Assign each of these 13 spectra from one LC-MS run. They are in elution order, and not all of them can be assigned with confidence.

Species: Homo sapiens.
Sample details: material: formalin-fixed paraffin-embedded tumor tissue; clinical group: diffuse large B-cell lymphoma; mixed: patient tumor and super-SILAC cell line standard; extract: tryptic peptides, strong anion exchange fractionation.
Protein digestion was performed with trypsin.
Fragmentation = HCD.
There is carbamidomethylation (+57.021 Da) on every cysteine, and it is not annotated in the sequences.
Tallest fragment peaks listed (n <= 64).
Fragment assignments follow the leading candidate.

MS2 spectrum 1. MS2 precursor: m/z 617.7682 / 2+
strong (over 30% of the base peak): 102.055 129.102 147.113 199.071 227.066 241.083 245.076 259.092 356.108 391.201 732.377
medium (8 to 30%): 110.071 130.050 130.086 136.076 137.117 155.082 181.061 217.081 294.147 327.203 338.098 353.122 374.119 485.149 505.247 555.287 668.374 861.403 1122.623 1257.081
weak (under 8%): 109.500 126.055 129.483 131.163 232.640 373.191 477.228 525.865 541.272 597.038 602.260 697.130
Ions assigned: 102.055: a1; 129.102: y1-H2O; 130.086: y1-NH3; 147.113: y1; 217.081: a2; 227.066: b2-H2O; 241.083: int(EE-H2O); 245.076: b2; 259.092: int(EE); 294.147: y2; 327.203: y3-CH4SO; 356.108: b3-H2O; 373.191: y3-H2O; 374.119: b3; 391.201: y3; 485.149: b4-H2O; 505.247: y4; 555.287: y5-CH4SO; 602.260: y5-NH3; 668.374: y6-CH4SO; 732.377: y6; 861.403: y7
Likeliest peptide: EDEELNNPM(ox)K, secure
Modified residues: oxidation on M9 | Protein's organism: Homo sapiens

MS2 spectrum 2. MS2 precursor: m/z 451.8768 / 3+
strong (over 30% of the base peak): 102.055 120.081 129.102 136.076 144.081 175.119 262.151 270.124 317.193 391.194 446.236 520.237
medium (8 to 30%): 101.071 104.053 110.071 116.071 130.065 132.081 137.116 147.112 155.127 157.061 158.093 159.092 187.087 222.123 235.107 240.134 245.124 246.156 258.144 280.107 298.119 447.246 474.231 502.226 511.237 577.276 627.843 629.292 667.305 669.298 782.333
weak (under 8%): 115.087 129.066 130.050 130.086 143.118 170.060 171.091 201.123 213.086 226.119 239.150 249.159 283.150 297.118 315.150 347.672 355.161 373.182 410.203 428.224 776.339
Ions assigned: 101.071: imm(Q); 102.055: a1; 120.081: imm(F); 158.093: y1-NH3; 159.092: imm(W); 175.119: y1; 245.124: y2-NH3; 262.151: y2; 298.119: b2-H2O; 373.182: y3-H2O; 391.194: y3; 502.226: y4-H2O; 511.237: y8-NH3^2; 520.237: y4; 667.305: y5; 669.298: b5-H2O; 782.333: y6
Likeliest peptide: EWQKN(deam)FEESR, probable
Modified residues: deamidation on N5 | Protein's organism: Homo sapiens

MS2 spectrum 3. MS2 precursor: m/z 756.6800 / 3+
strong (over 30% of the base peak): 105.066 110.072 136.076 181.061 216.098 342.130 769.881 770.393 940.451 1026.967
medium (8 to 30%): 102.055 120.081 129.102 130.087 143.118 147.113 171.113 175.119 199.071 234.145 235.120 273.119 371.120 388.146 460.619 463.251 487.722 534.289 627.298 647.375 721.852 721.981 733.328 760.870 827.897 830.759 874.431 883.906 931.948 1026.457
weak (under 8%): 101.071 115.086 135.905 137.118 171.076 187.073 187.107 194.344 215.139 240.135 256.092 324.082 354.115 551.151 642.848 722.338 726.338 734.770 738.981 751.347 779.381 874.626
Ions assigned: 101.071: imm(Q); 102.055: imm(E); 110.072: imm(H); 129.102: y1-H2O; 130.087: y1-NH3; 136.076: imm(Y); 147.113: y1; 199.071: b2-NH3; 216.098: b2; 234.145: y2; 235.120: int(PH); 256.092: b3-NH3; 273.119: b3; 342.130: int(DPE); 371.120: b4-NH3; 388.146: b4; 463.251: y4; 534.289: y5; 647.375: y6; 760.870: y13-H2O^2; 769.881: y13^2; 940.451: y16^2
Likeliest peptide: SQGDPEDPHDEHYLLATQSK as its M+1 isotope, probable
Modified residues: none | Protein's organism: Homo sapiens

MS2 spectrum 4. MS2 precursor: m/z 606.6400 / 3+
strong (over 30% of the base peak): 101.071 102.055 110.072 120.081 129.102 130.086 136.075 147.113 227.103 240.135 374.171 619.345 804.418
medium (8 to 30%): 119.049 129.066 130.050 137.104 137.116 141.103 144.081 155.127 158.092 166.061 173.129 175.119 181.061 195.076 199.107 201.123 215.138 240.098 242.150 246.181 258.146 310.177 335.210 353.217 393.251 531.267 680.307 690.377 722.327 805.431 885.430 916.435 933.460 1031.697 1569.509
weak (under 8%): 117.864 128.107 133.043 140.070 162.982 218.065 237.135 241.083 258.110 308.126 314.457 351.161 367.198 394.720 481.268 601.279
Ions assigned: 101.071: imm(Q); 102.055: a1; 120.081: imm(F); 129.102: y1-H2O; 130.086: y1-NH3; 147.113: y1; 199.107: int(PE-CO); 227.103: int(PE); 240.098: int(QE-H2O); 240.135: b2-H2O; 242.150: int(LQ); 246.181: y2; 258.110: int(QE); 258.146: b2; 310.177: y5^2; 353.217: b3-H2O; 374.171: int(PEF); 393.251: y3; 531.267: y9^2; 619.345: y5; 690.377: y6; 804.418: y7; 885.430: b7; 916.435: y8-NH3; 933.460: y8
Likeliest peptide: Q(deam)KLQEEQENAPEFVK, probable or QKLQ(deam)EEQENAPEFVK, outside chance
The site of the modification is ambiguous.
Modified residues: deamidation on Q1 | Protein's organism: Homo sapiens

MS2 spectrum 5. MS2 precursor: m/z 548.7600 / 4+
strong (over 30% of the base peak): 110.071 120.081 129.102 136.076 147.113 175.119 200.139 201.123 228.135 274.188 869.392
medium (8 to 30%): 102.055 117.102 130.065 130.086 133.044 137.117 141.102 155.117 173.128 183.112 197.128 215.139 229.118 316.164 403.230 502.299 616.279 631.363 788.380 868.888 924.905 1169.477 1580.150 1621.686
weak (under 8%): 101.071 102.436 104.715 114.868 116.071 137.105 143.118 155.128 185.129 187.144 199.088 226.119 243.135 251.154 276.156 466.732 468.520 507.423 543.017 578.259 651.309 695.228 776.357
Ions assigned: 101.071: imm(Q); 102.055: imm(E); 110.071: imm(H); 175.119: y1; 200.139: a2; 228.135: b2; 274.188: y2; 403.230: y3; 502.299: y4; 869.392: y15^2; 924.905: y16-NH3^2
Likeliest peptide: NIVQSTEHLHEDN(deam)GDVEVR, favoured or NIVQ(deam)STEHLHEDNGDVEVR, outside chance or N(deam)IVQSTEHLHEDNGDVEVR, outside chance
The site of the modification is ambiguous.
Protein's organism: Homo sapiens

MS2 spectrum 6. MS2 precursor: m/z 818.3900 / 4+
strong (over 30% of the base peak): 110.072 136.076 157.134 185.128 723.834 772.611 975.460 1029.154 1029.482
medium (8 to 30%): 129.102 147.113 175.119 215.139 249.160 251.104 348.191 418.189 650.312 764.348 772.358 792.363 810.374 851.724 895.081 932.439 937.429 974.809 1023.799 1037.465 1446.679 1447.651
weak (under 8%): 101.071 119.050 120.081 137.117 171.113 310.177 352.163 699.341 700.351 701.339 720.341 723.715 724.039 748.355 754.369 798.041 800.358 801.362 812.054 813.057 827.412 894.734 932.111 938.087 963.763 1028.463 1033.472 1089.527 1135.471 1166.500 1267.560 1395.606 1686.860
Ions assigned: 101.071: imm(Q); 110.072: imm(H); 136.076: imm(Y); 157.134: a2; 175.119: y1; 185.128: b2; 215.139: int(TL); 348.191: b3; 352.163: y5-NH3^2; 418.189: y6^2; 701.339: b6-NH3; 720.341: y5; 723.834: y12^2; 772.358: y25^4; 772.611: y25^4 isotope; 792.363: y13^2; 851.724: y21^3; 894.734: y22^3; 937.429: y23^3; 1028.463: y17^2; 1029.482: y25^3; 1135.471: y9; 1446.679: y12
Likeliest peptide: ALYLQQ(deam)RPEDETELHPTLNADDQECKR, outside chance or ALYLQ(deam)QRPEDETELHPTLNADDQECKR, outside chance or ALYLQQRPEDETELHPTLNADDQECKR as its M+1 isotope, outside chance
Protein's organism: Homo sapiens

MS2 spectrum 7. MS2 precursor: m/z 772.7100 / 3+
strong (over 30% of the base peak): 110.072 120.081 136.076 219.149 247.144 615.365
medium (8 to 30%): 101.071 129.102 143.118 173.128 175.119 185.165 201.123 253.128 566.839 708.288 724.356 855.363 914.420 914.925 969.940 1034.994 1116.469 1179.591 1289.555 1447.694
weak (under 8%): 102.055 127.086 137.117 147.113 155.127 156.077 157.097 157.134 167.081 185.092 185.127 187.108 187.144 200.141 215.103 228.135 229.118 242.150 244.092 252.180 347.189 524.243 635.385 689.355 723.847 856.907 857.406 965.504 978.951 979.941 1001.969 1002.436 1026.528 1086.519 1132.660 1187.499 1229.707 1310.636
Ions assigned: 101.071: imm(Q); 102.055: imm(E); 110.072: imm(H); 120.081: imm(F); 173.128: int(IS-CO); 175.119: y1; 187.108: int(VD-CO); 201.123: int(IS); 215.103: int(VD); 219.149: a2; 242.150: int(LQ); 244.092: int(QD); 247.144: b2; 635.385: y5; 724.356: y12^2; 856.907: y15^2; 857.406: y15^2 isotope; 914.420: y16^2; 914.925: y16^2 isotope; 965.504: y8; 969.940: y17-NH3^2; 1034.994: y18^2; 1179.591: y10; 1310.636: y11; 1447.694: y12
Likeliest peptide: FVLQDGAHHMVDSNEISFIR as its M+1 isotope, favoured or FVLQ(deam)DGAHHMVDSNEISFIR, outside chance
The extra dalton could be deamidation or an isotope peak.
Protein's organism: Homo sapiens

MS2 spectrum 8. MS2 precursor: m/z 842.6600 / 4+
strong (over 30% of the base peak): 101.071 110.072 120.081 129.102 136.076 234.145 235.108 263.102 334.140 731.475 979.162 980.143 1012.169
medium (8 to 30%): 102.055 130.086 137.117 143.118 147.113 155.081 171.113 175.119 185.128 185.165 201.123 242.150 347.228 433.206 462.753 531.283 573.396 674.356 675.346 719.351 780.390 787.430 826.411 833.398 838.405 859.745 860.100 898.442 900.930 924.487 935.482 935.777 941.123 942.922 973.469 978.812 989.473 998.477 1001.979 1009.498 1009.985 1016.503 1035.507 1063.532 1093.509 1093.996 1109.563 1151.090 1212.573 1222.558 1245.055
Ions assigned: 101.071: imm(Q); 102.055: imm(E); 110.072: imm(H); 120.081: imm(F); 143.118: int(AV-CO); 171.113: int(AV); 175.119: y1; 185.128: int(LA); 201.123: int(SL); 235.108: a2; 242.150: int(LQ); 263.102: b2; 334.140: b3; 433.206: b4; 462.753: y8^2; 531.283: y9^2; 674.356: y6; 675.346: b6; 780.390: y20^3; 787.430: y7; 898.442: b23^3; 900.930: y15-NH3^2; 924.487: y8; 941.123: y24^3; 978.812: y25^3; 1009.498: y17^2; 1035.507: y27^3; 1212.573: b11
Likeliest peptide: DFAVLEDHTLAHSLQEQEIEHHLASNVQR as its M+1 isotope, uncertain or DFAVLEDHTLAHSLQEQ(deam)EIEHHLASNVQR, outside chance or DFAVLEDHTLAHSLQ(deam)EQEIEHHLASNVQR, outside chance
Protein's organism: Homo sapiens

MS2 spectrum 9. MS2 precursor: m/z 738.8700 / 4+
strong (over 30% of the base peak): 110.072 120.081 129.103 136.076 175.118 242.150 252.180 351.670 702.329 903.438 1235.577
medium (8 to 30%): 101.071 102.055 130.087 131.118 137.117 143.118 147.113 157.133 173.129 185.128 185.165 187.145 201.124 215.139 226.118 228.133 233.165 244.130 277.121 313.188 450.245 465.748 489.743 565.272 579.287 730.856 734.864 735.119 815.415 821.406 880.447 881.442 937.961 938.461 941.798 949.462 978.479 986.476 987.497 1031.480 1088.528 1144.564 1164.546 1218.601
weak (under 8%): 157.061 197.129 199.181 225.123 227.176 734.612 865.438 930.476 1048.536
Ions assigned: 101.071: imm(Q); 110.072: imm(H); 120.081: imm(F); 136.076: imm(Y); 175.118: y1; 226.118: b2-H2O; 244.130: b2; 351.670: y5^2; 450.245: y3; 465.748: b9-NH3^2; 489.743: y7^2; 565.272: y4; 702.329: y5; 734.612: precursor-NH3^4; 734.864: precursor-NH3^4 isotope; 735.119: precursor-NH3^4 2nd isotope; 815.415: y6; 938.461: b18^2; 978.479: y7; 1088.528: y19^2; 1218.601: y21^2
Likeliest peptide: KDSSVFILGN(deam)TDRPDASAVYLHDFQR, uncertain or KDSSVFILGNTDRPDASAVYLHDFQR as its M+1 isotope, outside chance
The extra dalton could be deamidation or an isotope peak.
Protein's organism: Homo sapiens

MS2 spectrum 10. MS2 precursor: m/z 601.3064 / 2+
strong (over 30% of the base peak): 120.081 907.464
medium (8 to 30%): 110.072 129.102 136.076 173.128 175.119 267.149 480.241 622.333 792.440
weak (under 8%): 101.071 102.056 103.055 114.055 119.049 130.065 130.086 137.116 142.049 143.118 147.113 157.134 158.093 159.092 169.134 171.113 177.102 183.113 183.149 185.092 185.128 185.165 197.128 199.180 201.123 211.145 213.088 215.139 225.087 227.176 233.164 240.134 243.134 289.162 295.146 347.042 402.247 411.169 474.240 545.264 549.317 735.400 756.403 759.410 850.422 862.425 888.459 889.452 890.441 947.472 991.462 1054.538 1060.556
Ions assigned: 120.081: imm(F); 136.076: imm(Y); 143.118: int(GI-CO); 158.093: y1-NH3; 171.113: int(GI); 175.119: y1; 267.149: a2; 295.146: b2; 622.333: y5; 792.440: y7; 890.441: y8-NH3; 907.464: y8; 1054.538: y9
Likeliest peptide: FFN(deam)GIGNYLR, secure
Modified residues: deamidation on N3 | Protein's organism: Homo sapiens

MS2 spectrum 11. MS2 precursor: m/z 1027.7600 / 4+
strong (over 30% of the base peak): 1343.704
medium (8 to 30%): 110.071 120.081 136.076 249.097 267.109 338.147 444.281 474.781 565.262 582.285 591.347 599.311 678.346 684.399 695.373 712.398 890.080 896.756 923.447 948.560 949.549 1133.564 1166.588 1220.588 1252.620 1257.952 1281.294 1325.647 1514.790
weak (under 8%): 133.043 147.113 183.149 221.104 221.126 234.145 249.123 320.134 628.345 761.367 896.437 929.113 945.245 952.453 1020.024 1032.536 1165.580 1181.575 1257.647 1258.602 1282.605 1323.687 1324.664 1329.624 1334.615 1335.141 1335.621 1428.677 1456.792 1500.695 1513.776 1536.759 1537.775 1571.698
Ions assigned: 110.071: imm(H); 120.081: imm(F); 133.043: imm(C(cam)); 147.113: y1; 234.145: y2; 249.097: b2-H2O; 267.109: b2; 320.134: b3-H2O; 338.147: b3; 444.281: y4; 474.781: y8^2; 582.285: b16^3; 591.347: y5; 923.447: b8-NH3; 948.560: y8; 952.453: b26^3; 1252.620: y11; 1323.687: y12; 1325.647: y24-H2O^2; 1334.615: b24-NH3^2; 1335.621: b12-NH3; 1536.759: y14; 1537.775: y14 isotope; 1571.698: b29-NH3^2
Likeliest peptide: EHAIDAFRPDLSSASFQRPQSETNVASGCPLFFPLSK as its M+1 isotope, uncertain or EHAIDAFRPDLSSASFQRPQSETN(deam)VASGCPLFFPLSK, outside chance or EHAIDAFRPDLSSASFQ(deam)RPQSETNVASGCPLFFPLSK, outside chance or EHAIDAFRPDLSSASFQRPQ(deam)SETNVASGCPLFFPLSK, outside chance
Protein's organism: Homo sapiens

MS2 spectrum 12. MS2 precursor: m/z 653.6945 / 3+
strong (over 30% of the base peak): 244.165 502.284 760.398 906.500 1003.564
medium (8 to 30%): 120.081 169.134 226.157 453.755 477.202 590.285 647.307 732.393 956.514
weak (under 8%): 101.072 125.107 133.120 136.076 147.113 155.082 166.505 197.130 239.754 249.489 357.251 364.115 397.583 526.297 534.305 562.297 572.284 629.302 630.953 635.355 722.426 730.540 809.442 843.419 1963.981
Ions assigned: 120.081: imm(F); 147.113: y1; 155.082: int(GP); 169.134: int(PV-CO); 197.130: int(PV); 226.157: y2-H2O; 244.165: y2; 357.251: y3; 364.115: int(SEM(ox)); 453.755: y8^2; 477.202: b4; 502.284: y9^2; 572.284: b5-H2O; 590.285: b5; 722.426: y6; 732.393: a7; 760.398: b7; 809.442: y7; 906.500: y8; 956.514: b9; 1003.564: y9
Likeliest peptide: ISEM(ox)LLGPVPPSFAFLPK, secure
Modified residues: oxidation on M4 | Protein's organism: Homo sapiens

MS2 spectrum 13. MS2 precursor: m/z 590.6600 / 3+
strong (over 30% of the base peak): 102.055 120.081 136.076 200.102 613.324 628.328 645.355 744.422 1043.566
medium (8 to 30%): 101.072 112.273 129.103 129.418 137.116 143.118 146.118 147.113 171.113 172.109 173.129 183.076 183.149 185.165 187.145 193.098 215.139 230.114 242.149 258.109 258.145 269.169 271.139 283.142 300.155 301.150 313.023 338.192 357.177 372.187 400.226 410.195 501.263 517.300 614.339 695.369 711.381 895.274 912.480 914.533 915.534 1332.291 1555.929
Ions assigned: 101.072: imm(Q); 102.055: imm(E); 129.103: y1-H2O; 147.113: y1; 172.109: a2; 183.076: b2-NH3; 200.102: b2; 258.145: y2-NH3; 271.139: b3; 283.142: int(QAT-H2O); 300.155: int(LEG); 301.150: int(QAT); 357.177: int(VQE); 372.187: b4; 517.300: y4; 613.324: b6; 628.328: y5-NH3; 645.355: y5; 744.422: y6; 912.480: b9; 914.533: y8; 915.534: y8 isotope; 1043.566: y9
Likeliest peptide: AQATQLLEGLVQELQK as its M+1 isotope, probable or AQATQ(deam)LLEGLVQELQK, outside chance
The extra dalton could be deamidation or an isotope peak.
Modified residues: none | Protein's organism: Homo sapiens